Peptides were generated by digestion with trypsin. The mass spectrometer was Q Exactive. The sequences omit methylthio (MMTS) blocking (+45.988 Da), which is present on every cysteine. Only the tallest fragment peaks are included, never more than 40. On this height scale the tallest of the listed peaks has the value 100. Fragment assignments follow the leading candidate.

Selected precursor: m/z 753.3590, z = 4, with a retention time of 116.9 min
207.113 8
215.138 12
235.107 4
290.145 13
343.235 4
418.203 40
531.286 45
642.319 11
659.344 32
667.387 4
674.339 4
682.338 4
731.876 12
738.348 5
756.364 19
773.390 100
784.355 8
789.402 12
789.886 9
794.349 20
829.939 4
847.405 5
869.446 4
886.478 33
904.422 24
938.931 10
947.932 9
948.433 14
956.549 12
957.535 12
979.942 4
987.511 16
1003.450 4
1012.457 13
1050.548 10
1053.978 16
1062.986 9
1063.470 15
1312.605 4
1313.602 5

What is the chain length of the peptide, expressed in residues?
Peptide length = 26 residues.

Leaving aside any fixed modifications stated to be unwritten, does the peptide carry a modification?
Modifications to report: none.

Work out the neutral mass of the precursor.
The expression (m/z − 1.00728) × 4 evaluates to 3009.407 Da.

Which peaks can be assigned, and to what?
[(290.145, "y2"), (418.203, "y3"), (531.286, "y4"), (659.344, "y5"), (886.478, "y7"), (987.511, "y8"), (674.339, "b6"), (773.390, "b7"), (682.338, "b12^2"), (731.876, "b13^2"), (789.402, "b14^2"), (904.422, "b16^2"), (947.932, "b17^2"), (1012.457, "b18^2"), (1062.986, "b19^2"), (642.319, "y5-17"), (869.446, "y7-17"), (756.364, "b7-17"), (938.931, "b17-18^2"), (1003.450, "b18-18^2"), (1053.978, "b19-18^2"), (215.138, "internal-TL"), (948.433, "b17^2 M+1")]

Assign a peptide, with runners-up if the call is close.
1) KSTLDEVFGRETVDDDSETLNQLQDR, very high

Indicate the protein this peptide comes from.
Uncharacterized protein YHR097C (YHR097C, P38809), residues 187 to 212.

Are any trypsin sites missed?
After K1 and R10; 2 in total.

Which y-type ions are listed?
y2, y3, y4, y5, y7 and y8.

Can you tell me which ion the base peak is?
For m/z 773.390, the assignment is b7: the first 7 residues (KSTLDEV), charge 1+.